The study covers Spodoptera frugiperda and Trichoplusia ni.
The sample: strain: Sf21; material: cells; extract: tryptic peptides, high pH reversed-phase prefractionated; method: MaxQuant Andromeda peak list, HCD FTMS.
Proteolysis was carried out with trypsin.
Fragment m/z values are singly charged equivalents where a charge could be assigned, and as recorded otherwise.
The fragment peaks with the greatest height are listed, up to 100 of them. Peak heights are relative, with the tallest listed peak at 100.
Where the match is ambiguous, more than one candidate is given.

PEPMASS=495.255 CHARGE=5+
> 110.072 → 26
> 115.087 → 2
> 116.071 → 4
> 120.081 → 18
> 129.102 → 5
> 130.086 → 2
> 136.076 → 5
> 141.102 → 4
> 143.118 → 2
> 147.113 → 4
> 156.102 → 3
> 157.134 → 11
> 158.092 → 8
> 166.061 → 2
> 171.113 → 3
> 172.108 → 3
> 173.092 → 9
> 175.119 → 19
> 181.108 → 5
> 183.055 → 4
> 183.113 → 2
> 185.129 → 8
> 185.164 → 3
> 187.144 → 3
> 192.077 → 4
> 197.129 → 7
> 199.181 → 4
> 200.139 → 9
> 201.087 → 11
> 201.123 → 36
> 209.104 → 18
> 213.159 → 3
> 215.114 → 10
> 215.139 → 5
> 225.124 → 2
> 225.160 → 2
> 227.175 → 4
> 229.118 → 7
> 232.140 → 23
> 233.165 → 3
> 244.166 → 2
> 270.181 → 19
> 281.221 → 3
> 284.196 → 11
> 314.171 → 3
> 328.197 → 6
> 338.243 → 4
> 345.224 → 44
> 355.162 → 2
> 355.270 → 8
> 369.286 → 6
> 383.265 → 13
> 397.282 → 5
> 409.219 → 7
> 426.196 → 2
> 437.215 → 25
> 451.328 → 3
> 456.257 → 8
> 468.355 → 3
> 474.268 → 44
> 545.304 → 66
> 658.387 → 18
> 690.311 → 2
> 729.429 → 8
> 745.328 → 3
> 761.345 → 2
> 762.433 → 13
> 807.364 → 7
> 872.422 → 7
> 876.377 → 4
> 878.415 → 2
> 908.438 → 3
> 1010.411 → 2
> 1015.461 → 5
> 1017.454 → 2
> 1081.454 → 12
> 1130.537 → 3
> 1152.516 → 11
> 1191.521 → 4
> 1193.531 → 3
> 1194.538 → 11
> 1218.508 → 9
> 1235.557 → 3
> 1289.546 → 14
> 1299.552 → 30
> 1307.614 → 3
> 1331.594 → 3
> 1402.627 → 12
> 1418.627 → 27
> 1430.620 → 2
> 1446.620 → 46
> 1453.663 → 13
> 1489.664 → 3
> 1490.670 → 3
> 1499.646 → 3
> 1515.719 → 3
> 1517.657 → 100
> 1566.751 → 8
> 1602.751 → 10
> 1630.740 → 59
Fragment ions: 175.119 y1 +R | 232.140 y2 +G | 345.224 y3 +I | 474.268 y4 +E | 545.304 y5 +A | 658.387 y6 +L | 729.429 y7 +A | 229.118 b2 +DI | 437.215 b4 +AH | 807.364 b8 | 1015.461 b10 +AH | 1152.516 b11 +H | 1299.552 b12 +M[+15.9949] | 1446.620 b13 +F | 1517.657 b14 +A | 1630.740 b15 +L | 872.422 b16++ +L | 158.092 y1-NH3 | 215.114 y2-NH3 | 328.197 y3-NH3 | 456.257 y4-H2O | 1235.557 b12-CH4SO | 1453.663 b14-CH4SO | 1499.646 b14-H2O | 1566.751 b15-CH4SO | 201.123 a2 | 409.219 a4 | 1418.627 a13 | 1489.664 a14 | 1602.751 a15 | 143.118 internal-IG-CO | 157.134 internal-IA-CO | 171.113 internal-IG | 173.092 internal-AE-CO | 181.108 internal-AH-CO | 185.129 internal-IA | 199.181 internal-LL-CO | 201.087 internal-AE | 209.104 internal-AH | 227.175 internal-LL | 314.171 internal-LAE | 110.072 immonium H | 120.081 immonium F | 1490.670 a14 13C
Best candidate: DIAHPASDAHHM[+15.9949]FALLALAEIGR
How sure: 99%
Molecular formula: C109H170N32O32S; Monoisotopic mass: 2471.2380 Da; Backbone bonds with an ion: 16 of 22; Species: Spodoptera frugiperda